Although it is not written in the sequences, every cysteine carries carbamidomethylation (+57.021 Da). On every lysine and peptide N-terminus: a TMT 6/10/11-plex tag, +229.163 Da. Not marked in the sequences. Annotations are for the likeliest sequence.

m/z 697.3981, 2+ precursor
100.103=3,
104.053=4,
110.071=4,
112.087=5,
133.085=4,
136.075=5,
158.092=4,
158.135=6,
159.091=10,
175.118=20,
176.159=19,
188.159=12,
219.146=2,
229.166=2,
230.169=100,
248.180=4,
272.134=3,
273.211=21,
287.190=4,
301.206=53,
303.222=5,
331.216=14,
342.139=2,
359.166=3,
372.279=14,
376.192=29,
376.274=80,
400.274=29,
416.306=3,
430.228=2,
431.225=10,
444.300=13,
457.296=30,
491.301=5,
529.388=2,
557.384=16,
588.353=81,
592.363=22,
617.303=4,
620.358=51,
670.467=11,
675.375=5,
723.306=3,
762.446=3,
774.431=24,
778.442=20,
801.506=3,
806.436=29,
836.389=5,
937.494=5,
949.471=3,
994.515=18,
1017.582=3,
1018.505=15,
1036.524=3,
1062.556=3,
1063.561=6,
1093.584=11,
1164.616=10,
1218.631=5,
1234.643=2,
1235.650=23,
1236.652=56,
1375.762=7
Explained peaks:
376.274 y1 +K
491.301 y2 +D
588.353 y3 +P
774.431 y4 +W
937.494 y5 +Y
994.515 y6 +G
1093.584 y7 +V
301.206 b1 +A
400.274 b2 +V
457.296 b3 +G
620.358 b4 +Y
806.436 b5 +W
273.211 a1
372.279 a2
592.363 a4
778.442 a5
136.075 immonium Y
159.091 immonium W
230.169 cleaved tag
Peptide call: AVGYWPDK, 0.99
PTMs: only the fixed ones
Molecular formula: C61[13C]8H102N12[15N]2O16
Monoisotopic mass: 1392.7807 Da
Explained intensity: 62%
Bonds covered: 7 of 7
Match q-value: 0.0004
Protein: Tudor domain-containing protein (NEMVEDRAFT_v1g247841, A7SWQ8)
Position in protein: 239-246
Species: Nematostella vectensis
Neutral mass: 1392.782 Da
Order not shown by the fragments: none

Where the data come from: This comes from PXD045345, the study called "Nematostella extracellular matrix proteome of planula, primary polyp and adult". The sample material stems from Nematostella vectensis. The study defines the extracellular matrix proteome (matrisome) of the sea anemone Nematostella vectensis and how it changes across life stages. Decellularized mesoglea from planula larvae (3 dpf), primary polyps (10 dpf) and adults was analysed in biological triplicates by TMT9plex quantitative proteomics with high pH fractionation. Sample conditions: material: decellularized mesoglea (extracellular matrix). Protease for the digest: trypsin. Acquired on Q Exactive.